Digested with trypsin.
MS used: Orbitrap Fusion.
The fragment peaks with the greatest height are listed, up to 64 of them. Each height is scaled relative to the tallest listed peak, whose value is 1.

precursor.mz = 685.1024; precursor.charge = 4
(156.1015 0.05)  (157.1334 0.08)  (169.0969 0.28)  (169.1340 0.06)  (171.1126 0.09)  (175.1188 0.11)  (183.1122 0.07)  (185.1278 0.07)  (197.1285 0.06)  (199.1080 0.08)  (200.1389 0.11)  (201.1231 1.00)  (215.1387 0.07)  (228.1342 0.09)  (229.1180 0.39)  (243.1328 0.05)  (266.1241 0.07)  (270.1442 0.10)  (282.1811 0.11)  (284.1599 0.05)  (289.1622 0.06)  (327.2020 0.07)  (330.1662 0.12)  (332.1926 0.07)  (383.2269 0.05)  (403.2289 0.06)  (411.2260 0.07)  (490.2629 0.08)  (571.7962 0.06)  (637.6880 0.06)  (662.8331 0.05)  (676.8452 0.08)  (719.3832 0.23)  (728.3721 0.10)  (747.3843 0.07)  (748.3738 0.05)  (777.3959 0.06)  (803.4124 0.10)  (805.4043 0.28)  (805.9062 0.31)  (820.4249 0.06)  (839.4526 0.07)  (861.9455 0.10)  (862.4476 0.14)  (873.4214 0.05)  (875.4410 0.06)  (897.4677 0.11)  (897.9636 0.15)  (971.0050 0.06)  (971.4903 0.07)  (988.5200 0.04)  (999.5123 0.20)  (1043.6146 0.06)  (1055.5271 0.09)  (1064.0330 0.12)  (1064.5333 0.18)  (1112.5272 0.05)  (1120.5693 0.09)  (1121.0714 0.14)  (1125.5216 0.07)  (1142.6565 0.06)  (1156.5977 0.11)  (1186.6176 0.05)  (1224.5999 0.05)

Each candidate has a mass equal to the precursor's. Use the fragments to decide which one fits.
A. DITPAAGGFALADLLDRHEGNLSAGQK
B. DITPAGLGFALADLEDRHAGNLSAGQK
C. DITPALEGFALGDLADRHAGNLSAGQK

The answer is C. b and y ions matched in the spectrum: 9 for A, 12 for B and 16 for C.

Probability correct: 0.99
Explained peaks: {"int. AL-CO": 157.13, "int. PA": 169.10, "int. LG": 171.11, "int. AL": 185.13, "int. IT-H2O": 197.13, "int. TP": 199.11, "int. NL-CO": 200.14, "a2": 201.12, "int. IT": 215.14, "int. NL": 228.13, "b2": 229.12, "int. LE": 243.13, "int. HAG": 266.12, "int. TPA": 270.14, "int. PAL": 282.18, "b3": 330.17, "y3": 332.19, "int. ITPA": 383.23, "y4": 403.23, "int. PALE": 411.23, "y5": 490.26, "y13(2+)": 662.83, "y14(2+)": 719.38, "y22(3+)": 747.38, "y24(3+)": 803.41, "y16(2+)": 805.40, "y16(2+) 13C": 805.91, "y17(2+)": 861.95, "y17(2+) 13C": 862.45, "y18(2+)": 897.47, "y18(2+) 13C": 897.96, "y19(2+)": 971.01, "y20(2+)": 999.51, "y21-NH3(2+)": 1055.53, "y21(2+)": 1064.03, "y21(2+) 13C": 1064.53, "y22(2+)": 1120.57, "y22(2+) 13C": 1121.07}